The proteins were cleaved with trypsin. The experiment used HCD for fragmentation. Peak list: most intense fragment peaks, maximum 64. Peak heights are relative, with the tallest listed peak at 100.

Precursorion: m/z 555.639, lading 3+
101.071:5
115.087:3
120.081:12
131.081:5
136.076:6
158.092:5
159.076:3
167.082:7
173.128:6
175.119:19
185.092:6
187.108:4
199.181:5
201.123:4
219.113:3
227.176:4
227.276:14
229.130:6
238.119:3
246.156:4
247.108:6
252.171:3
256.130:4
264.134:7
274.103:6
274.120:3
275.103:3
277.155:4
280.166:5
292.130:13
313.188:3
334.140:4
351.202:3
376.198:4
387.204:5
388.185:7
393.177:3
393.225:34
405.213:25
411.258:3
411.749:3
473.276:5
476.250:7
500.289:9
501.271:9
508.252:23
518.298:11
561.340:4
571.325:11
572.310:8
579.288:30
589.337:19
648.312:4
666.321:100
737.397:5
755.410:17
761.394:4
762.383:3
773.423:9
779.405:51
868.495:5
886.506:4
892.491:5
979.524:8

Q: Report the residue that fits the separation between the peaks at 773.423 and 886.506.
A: The two peaks differ by 113.083; this matches leucine or isoleucine (L/I), residue mass 113.084.

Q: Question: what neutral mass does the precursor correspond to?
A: 1663.895 Da, i.e. (m/z − 1.00728) × 3.

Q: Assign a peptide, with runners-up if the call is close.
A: QYLIAPSILSADFAR
Chance of being right: 99%
Other candidates: none in contention

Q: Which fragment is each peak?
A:
| m/z | ion |
|---|---|
| 666.32 | y6 |
| 779.41 | y7 |
| 393.23 | y3 |
| 579.29 | y5 |
| 405.21 | b3 |
| 508.25 | y4 |
| 175.12 | y1 |
| 589.34 | b5 |
| 755.41 | b7-H2O |
| 292.13 | b2 |
| 120.08 | F immonium |
| 571.33 | b5-H2O |
| 518.30 | b4 |
| 773.42 | b7 |
| 500.29 | b4-H2O |
| 501.27 | b4-NH3 |
| 572.31 | b5-NH3 |
| 979.52 | y9 |
| 388.19 | b3-NH3 |
| 167.08 | int(PS-H2O) |
| 264.13 | a2 |
| 136.08 | Y immonium |
| 185.09 | int(PS) |
| 229.13 | y2-NH3 |
| 173.13 | int(SI-CO) |
| 274.10 | int(SAD) |
| 131.08 | int(SA-CO) |
| 199.18 | int(LI-CO) |
| 387.20 | b3-H2O |
| 101.07 | a1 |
| 158.09 | y1-NH3 |
| 892.49 | y8 |
| 868.50 | b8-H2O |
| 761.39 | y7-H2O |
| 648.31 | y6-H2O |
| 201.12 | int(SI) |
| 376.20 | y3-NH3 |
| 561.34 | a5 |
| 334.14 | int(ADF) |
| 277.16 | int(YL) |
| 886.51 | b8 |
| 246.16 | y2 |
| 256.13 | int(APS) |
| 227.18 | int(LI) |
| 238.12 | int(APS-H2O) |
| 219.11 | int(FA) |
| 274.12 | b2-H2O |
| 275.10 | b2-NH3 |
| 159.08 | int(SA) |
| 762.38 | y7-NH3 |
| 411.26 | int(PSIL) |